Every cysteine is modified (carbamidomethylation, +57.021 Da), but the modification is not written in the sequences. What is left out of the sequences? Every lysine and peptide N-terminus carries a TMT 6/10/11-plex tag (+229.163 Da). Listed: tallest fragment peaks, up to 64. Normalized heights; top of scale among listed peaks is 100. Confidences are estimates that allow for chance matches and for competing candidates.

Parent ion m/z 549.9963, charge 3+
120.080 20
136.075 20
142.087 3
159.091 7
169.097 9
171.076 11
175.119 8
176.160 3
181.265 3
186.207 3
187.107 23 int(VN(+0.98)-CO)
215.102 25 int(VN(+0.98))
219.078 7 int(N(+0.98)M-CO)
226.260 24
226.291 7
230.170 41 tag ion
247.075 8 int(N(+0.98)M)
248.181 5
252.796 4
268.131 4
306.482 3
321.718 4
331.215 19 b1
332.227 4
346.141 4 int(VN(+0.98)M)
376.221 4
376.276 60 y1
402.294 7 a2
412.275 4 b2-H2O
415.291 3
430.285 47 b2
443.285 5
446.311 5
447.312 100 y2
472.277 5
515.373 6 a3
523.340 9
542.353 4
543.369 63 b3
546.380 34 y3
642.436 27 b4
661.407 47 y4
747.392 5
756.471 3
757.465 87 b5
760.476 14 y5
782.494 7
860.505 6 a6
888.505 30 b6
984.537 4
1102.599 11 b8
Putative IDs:
* TVIVN(+0.98)MVDVAK	0.99
PTMs: deamidation on N5
Formula: C68[13C]8H132N14[15N]2O21S
Monoisotopic mass: 1646.9683 Da
Mass error: -0.7 ppm
Cleavages seen: 10 of 10
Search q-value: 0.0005
Species: Homo sapiens
Stretches of unproven order: none

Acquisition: The sample is from Homo sapiens. Experimental condition: strain: SaOS-2; material: osteosarcoma cells; tmt mix: MST4 overexpression and empty vector control, three replicates each. Digestion: trypsin. MS instrument: Orbitrap Fusion | fragmentation: HCD.